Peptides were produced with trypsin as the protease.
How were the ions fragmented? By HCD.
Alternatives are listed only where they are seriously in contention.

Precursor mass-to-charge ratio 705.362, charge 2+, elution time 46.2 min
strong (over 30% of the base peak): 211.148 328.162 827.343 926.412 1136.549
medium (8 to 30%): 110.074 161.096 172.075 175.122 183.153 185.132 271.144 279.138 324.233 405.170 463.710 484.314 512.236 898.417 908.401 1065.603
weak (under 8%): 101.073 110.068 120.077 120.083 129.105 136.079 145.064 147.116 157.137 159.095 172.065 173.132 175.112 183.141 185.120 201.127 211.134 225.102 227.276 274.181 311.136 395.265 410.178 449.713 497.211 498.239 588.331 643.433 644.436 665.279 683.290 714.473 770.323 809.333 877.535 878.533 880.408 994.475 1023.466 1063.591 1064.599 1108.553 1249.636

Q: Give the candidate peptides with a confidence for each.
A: HSGQSWSGVPIIAA
Posterior probability: 99%

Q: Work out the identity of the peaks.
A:
926.412 b9
1136.549 b11
827.343 b8
898.417 a9
512.236 b10++
908.401 b9-H2O
405.170 b8-H2O++
463.710 b9++
110.074 imm. H
484.314 y5
1108.553 a11
809.333 b8-H2O
395.265 PIIA internal
683.290 b6
770.323 b7
1023.466 b10
410.178 b4
665.279 b6-H2O
497.211 b5
1249.636 b12

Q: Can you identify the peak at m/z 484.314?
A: That's y5 at m/z 484.314, in other words the last 5 residues (PIIAA), charge 1+.

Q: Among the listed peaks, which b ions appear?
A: b4, b5, b6, b7, b8, b9, b10, b11 and b12.